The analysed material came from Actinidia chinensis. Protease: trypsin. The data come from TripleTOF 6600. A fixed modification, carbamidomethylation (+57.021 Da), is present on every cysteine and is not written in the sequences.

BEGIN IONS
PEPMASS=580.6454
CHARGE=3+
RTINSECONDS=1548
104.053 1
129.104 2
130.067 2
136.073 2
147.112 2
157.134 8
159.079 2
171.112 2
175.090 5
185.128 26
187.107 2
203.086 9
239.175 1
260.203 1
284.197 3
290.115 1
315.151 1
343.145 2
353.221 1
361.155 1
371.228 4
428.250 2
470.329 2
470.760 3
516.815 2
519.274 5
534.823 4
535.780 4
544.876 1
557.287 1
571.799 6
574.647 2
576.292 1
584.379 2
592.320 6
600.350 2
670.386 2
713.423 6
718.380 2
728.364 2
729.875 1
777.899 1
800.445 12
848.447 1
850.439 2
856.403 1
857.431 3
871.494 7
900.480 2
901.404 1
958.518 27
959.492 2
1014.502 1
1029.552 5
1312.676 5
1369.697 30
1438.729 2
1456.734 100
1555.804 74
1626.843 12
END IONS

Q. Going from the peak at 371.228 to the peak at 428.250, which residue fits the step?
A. Measured gap 57.022 versus residue mass 57.021: a match to glycine (G).

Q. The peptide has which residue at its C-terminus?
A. R, arginine.

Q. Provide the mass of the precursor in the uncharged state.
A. In daltons, 1738.914, from (m/z − 1.00728) × 3.

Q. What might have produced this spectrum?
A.
1. LAVSGELGRPCPGGTLR (0.99)

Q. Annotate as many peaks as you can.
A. 600.35 (y6) | 857.43 (y8) | 535.78 (y10^2) | 592.32 (y11^2) | 1312.68 (y12) | 1369.70 (y13) | 1456.73 (y14) | 1555.80 (y15) | 519.27 (y15^3) | 1626.84 (y16) | 185.13 (b2) | 284.20 (b3) | 371.23 (b4) | 428.25 (b5) | 557.29 (b6) | 670.39 (b7) | 1438.73 (y14-H2O) | 353.22 (b4-H2O) | 157.13 (a2) | 574.65 (precursor-H2O^3) | 171.11 (int AV) | 187.11 (int VS)